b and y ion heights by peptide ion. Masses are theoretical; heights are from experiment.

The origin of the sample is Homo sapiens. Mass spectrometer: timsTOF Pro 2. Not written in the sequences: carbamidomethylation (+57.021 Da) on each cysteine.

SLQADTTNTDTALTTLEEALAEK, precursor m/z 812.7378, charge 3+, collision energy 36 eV
329.18 51 b(3)
347.19 94 y(3)
400.22 45 b(4)
460.28 19 y(4)
515.25 68 b(5)
531.31 63 y(5)
552.79 95 y(10)²⁺
616.29 36 b(6)
660.36 31 y(6)
717.34 72 b(7)
789.40 100 y(7)
803.41 64 y(15)²⁺
831.38 60 b(8)
902.48 44 y(8)
932.43 41 b(9)
961.48 42 y(18)²⁺
1003.53 59 y(9)
1047.46 19 b(10)
1104.58 96 y(10)
1118.55 58 y(21)²⁺
1148.51 10 b(11)
1217.66 56 y(11)
1219.54 65 b(12)
1288.70 41 y(12)
1332.63 28 b(13)

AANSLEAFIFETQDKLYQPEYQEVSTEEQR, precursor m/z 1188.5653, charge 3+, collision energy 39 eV
457.24 74 b(5)
586.28 100 b(6)
662.31 65 y(5)
749.34 32 y(6)
804.39 30 b(8)
848.41 29 y(7)
971.48 51 b(17)²⁺
1035.51 82 b(18)²⁺
1250.58 59 y(20)²⁺
1294.63 66 b(12)
1380.65 73 y(22)²⁺
1494.67 52 y(12)

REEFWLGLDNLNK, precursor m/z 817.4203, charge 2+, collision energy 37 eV
261.16 93 y(2)
488.28 78 y(4)
562.26 79 b(4)
603.31 100 y(5)
748.34 82 b(5)
773.42 69 y(7)
861.43 36 b(6)
918.45 72 b(7)
1031.53 16 b(8)
1146.56 97 b(9)
1260.60 15 b(10)
1373.68 51 b(11)

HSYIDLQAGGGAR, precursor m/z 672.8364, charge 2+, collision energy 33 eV
225.10 74 b(2)
360.20 70 y(4)
388.16 70 b(3)
417.22 100 y(5)
488.26 75 y(6)
501.25 43 b(4)
616.27 25 b(5)
616.32 57 y(7)
729.36 66 b(6)
729.40 42 y(8)
844.43 48 y(9)
928.45 52 b(8)
957.51 52 y(10)
1207.61 51 y(12)

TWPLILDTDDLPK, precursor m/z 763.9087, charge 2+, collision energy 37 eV
244.17 23 y(2)
288.13 22 b(2)
357.25 29 y(3)
385.19 63 b(3)
472.28 36 y(4)
498.27 55 b(4)
587.30 30 y(5)
611.36 45 b(5)
688.35 27 y(6)
724.44 29 b(6)
803.38 45 y(7)
916.46 100 y(8)
940.51 21 b(8)
1029.55 72 y(9)
1142.63 37 y(10)
1239.68 73 y(11)

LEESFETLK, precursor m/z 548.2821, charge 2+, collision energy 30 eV
361.24 23 y(3)
372.18 51 b(3)
490.29 39 y(4)
606.28 19 b(5)
637.36 31 y(5)
724.39 35 y(6)
836.37 16 b(7)
853.43 100 y(7)
982.47 12 y(8)

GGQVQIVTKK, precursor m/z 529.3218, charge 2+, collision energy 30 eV
243.11 13 b(3)
275.21 11 y(2)
342.18 25 b(4)
376.26 46 y(3)
470.24 19 b(5)
475.32 47 y(4)
583.32 19 b(6)
588.41 43 y(5)
682.39 7 b(7)
716.47 100 y(6)
783.44 12 b(8)
815.53 49 y(7)
911.53 1 b(9)
943.59 13 y(8)
1000.61 2 y(9)